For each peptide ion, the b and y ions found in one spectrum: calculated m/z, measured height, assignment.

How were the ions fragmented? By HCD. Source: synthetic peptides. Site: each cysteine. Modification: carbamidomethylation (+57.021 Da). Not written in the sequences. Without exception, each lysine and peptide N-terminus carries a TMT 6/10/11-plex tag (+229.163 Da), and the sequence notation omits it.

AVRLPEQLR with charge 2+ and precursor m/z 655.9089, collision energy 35
#1 1136.699; 27 (b8+)
#2 1023.615; 11 (b7+)
#3 895.556; 20 (b6+)
#4 755.441; 20 (y6+)
#5 669.461; 5 (b4+)
#6 642.357; 25 (y5+)
#7 568.853; 15 (b8++)
#8 556.377; 19 (b3+)
#9 512.311; 19 (b7++)
#10 505.809; 7 (y8++)
#11 448.282; 16 (b6++)
#12 416.262; 33 (y3+)
#13 400.276; 15 (b2+)
#14 301.207; 22 (b1+)
#15 288.203; 8 (y2+)
#16 175.119; 100 (y1+)

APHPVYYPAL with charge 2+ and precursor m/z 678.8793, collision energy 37
#1 1057.567; 5 (b7+)
#2 894.503; 12 (b6+)
#3 731.440; 13 (b5+)
#4 632.372; 3 (b4+)
#5 535.319; 100 (b3+)
#6 529.287; 6 (b7++)
#7 463.255; 8 (y4+)
#8 447.755; 46 (b6++)
#9 398.260; 7 (b2+)
#10 366.224; 82 (b5++)
#11 301.207; 18 (b1+)
#12 300.192; 48 (y3+)
#13 203.139; 7 (y2+)

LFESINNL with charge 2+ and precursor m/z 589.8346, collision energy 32
#1 1047.567; 9 (b7+)
#2 933.524; 39 (b6+)
#3 819.481; 46 (b5+)
#4 706.397; 100 (b4+)
#5 619.365; 37 (b3+)
#6 490.323; 16 (b2+)
#7 360.188; 6 (y3+)
#8 343.254; 26 (b1+)
#9 246.145; 13 (y2+)
#10 132.102; 7 (y1+)